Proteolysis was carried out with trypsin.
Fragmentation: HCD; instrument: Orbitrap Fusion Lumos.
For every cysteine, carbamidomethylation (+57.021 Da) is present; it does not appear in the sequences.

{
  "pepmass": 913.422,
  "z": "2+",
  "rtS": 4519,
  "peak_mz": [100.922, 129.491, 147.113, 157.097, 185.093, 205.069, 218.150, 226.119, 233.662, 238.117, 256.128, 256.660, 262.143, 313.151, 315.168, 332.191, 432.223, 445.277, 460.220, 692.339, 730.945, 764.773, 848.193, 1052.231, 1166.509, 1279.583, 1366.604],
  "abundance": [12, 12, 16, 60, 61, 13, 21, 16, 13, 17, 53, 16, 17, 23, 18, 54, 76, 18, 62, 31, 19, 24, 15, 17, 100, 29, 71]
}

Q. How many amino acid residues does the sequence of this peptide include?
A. Its length is 18 residues.

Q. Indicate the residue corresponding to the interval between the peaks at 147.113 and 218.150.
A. It works out to 71.037, which fits alanine (A) (residue mass 71.037).

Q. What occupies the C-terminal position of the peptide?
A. Lysine, written K.

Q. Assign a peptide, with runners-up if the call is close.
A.
1) SPAGFSLSDSNASCINAK	firm, 99%

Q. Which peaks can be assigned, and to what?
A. 147.11: y1, 157.10: a2, 185.09: b2, 218.15: y2, 226.12: int. PAG, 238.12: b3-H2O, 256.13: b3, 313.15: b4, 315.17: y3-NH3, 332.19: y3, 432.22: a5, 445.28: y4, 460.22: b5, 692.34: y6, 1166.51: y11, 1279.58: y12

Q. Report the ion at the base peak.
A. m/z 1166.509, ion y11, the last 11 residues (SDSNASCINAK), charge 1+.